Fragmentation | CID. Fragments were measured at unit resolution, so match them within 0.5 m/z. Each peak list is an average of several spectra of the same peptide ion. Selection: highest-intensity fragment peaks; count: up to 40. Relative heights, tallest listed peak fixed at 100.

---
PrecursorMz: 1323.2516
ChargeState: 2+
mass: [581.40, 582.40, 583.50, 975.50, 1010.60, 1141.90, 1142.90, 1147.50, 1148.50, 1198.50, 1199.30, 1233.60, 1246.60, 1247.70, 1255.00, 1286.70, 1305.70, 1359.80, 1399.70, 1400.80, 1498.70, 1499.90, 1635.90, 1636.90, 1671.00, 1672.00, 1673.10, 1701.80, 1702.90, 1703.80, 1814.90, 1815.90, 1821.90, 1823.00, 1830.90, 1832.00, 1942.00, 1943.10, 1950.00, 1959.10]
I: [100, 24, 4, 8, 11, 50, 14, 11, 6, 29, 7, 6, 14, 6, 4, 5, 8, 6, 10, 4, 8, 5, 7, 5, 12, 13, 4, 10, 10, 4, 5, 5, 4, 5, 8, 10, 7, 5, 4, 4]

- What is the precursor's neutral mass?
  Take the m/z, subtract 1.00728, multiply what remains by 2, and you get 2644.489 Da.

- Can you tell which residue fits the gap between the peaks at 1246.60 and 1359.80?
  With a residue mass of 113.08, leucine or isoleucine (L/I) matches the gap of 113.20.

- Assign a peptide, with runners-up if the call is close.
  1. HLLPLIQC[Carbamidomethyl]PTLIVHGEKDPLVPR	almost certain

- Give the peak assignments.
  y5 581.40
y5 isotope 582.40
b8 975.50
y9 1010.60
y20^2 1141.90
y10 1147.50
y10 isotope 1148.50
y21^2 1198.50
y11 1246.60
y11 isotope 1247.70
y22^2 1255.00
b11 1286.70
y12 1359.80
b12 1399.70
b12 isotope 1400.80
b13 1498.70
b14 1635.90
b14 isotope 1636.90
y15 1671.00
y15 isotope 1672.00
b16 1821.90
b16 isotope 1823.00
y16 1830.90
y16 isotope 1832.00
y17-NH3 1942.00
y17-NH3 isotope 1943.10
b17 1950.00
y17 1959.10

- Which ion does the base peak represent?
  The ion y5 gives the peak at m/z 581.40; it corresponds to the last 5 residues (PLVPR), charge 1+.

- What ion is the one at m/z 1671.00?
  That peak, m/z 1671.00, is y15: the last 15 residues (PTLIVHGEKDPLVPR), charge 1+.

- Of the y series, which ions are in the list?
  y5, y9, y10, y11, y12, y15, y16, y17, y20, y21 and y22.

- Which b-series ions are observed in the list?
  b8, b11, b12, b13, b14, b16 and b17.